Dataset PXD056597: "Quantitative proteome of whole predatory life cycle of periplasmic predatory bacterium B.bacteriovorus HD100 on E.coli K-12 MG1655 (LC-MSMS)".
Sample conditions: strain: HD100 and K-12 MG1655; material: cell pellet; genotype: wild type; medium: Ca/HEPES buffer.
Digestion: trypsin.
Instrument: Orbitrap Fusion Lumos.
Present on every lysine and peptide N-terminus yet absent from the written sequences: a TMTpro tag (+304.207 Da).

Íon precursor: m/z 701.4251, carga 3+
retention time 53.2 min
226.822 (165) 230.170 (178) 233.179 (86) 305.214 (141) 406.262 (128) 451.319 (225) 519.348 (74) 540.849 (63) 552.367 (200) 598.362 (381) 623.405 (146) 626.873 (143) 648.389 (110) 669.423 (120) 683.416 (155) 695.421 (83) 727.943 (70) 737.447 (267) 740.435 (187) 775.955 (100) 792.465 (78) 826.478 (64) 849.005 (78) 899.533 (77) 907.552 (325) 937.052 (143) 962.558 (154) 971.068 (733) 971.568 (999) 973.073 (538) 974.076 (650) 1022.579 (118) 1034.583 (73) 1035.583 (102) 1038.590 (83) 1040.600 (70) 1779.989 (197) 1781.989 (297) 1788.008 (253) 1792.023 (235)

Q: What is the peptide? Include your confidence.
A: TLEKDGINATK
Conf.: 99%
Could also be: n/a

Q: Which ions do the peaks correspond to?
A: intact tag = 305.214 | b1 = 406.262 | y1 = 451.319 | b2 = 519.348 | b4²⁺ = 540.849 | y2 = 552.367 | b5²⁺ = 598.362 | y3 = 623.405 | b6²⁺ = 626.873 | b3 = 648.389 | b7²⁺ = 683.416 | parent-H2O³⁺ = 695.421 | y8²⁺ = 727.943 | y4 = 737.447 | b8²⁺ = 740.435 | b9²⁺ = 775.955 | y9²⁺ = 792.465 | b10²⁺ = 826.478 | y10²⁺ = 849.005 | y6 = 907.552 | y7 = 1022.579

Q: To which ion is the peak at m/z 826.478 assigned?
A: m/z 826.478 is identified as b10²⁺, representing the first 10 residues (TLEKDGINAT), charge 2+.